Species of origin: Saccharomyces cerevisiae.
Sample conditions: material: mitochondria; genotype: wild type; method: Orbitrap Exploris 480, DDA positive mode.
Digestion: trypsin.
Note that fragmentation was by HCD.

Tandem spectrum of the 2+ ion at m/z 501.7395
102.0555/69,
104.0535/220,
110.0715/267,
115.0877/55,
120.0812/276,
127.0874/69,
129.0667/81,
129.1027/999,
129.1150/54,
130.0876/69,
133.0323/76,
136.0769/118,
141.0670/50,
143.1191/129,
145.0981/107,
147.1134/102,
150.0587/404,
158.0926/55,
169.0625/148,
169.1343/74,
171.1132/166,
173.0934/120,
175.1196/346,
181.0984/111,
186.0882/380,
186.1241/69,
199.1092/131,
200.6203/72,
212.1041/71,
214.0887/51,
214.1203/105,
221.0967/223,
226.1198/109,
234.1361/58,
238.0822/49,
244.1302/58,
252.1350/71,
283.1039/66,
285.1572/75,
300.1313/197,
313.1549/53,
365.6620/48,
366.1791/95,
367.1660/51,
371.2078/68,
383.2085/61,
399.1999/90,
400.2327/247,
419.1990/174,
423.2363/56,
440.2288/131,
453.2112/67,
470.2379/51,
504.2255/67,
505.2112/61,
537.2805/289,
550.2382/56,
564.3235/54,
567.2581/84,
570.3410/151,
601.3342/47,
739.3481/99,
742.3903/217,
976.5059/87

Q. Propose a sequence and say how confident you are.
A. GQNVANPTAM
Est. probability: 99%

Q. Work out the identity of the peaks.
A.
imm. M	104.0535
y1+	150.0587
a2+	158.0926
b2-NH3+	169.0625
b2+	186.0882
y2+	221.0967
b3-NH3+	283.1039
int(NVA)	285.1572
b3+	300.1313
a4+	371.2078
b4+	399.1999
y4+	419.1990
b5-NH3+	453.2112
b5+	470.2379
b6-NH3+	567.2581

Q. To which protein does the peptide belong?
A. Isocitrate dehydrogenase [NAD] subunit 1, mitochondrial (IDH1, P28834), residues 293 to 302.